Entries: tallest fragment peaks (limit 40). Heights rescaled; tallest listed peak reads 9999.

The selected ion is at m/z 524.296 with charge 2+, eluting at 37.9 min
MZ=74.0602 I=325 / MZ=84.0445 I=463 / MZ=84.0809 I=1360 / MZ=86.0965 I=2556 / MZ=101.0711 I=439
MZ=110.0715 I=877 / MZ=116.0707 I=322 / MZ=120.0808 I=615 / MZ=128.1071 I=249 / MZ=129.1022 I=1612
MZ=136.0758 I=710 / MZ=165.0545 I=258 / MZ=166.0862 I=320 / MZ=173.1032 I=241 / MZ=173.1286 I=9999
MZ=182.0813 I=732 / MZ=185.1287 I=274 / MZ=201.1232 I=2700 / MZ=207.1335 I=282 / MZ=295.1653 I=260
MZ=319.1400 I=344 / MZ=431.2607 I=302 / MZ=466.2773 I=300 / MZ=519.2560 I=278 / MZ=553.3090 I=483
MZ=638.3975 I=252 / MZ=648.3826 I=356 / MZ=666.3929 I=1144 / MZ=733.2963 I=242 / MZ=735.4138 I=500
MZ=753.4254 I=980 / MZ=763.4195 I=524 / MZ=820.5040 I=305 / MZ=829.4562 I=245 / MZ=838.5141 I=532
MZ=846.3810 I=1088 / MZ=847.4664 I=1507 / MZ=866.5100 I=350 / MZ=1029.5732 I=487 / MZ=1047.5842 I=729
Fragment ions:
84.0809: immonium K-NH3
86.0965: immonium L/I
110.0715: immonium H
136.0758: immonium Y
173.1286: a2
182.0813: y1
201.1232: b2
295.1653: y2
466.2773: int(SKIH)
519.2560: y4
638.3975: a6
648.3826: b6-H2O
666.3929: b6
735.4138: b7-H2O
753.4254: b7
829.4562: y7-H2O
838.5141: a8
847.4664: y7
866.5100: b8
1047.5842: precursor
Candidate: SISKIHSLY
P(correct): 99%
Modifications: none | Elemental formula: C48H78N12O14 | Calculated mass: 1046.5760 Da | Explained intensity: 74% | Bond coverage: 5 of 8 | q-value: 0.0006 | Protein's organism: Homo sapiens | Neutral mass: 1046.577 Da | Stretches of unproven order: S1-I2, S3-I5

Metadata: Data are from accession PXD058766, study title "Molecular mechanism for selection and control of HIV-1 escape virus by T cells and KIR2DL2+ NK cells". Species in the dataset: Homo sapiens and Human immunodeficiency virus 1. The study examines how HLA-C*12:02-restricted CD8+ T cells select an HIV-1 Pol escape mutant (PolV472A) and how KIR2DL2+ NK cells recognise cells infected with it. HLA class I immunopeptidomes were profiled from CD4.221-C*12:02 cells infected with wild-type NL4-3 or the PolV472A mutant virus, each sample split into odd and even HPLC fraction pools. Sample details: strain: CD4.221-C*12:02; material: B lymphoblastoid cells; treatment: HIV-1 NL4-3 PolV472A infection; genotype: virus Pol V472A mutant; time: 3 days post infection; extract: HLA class I peptides (W6/32 immunoprecipitation); fraction: odd fraction pool. The analysis was done without digesting the sample with a protease. MS used: Q Exactive HF.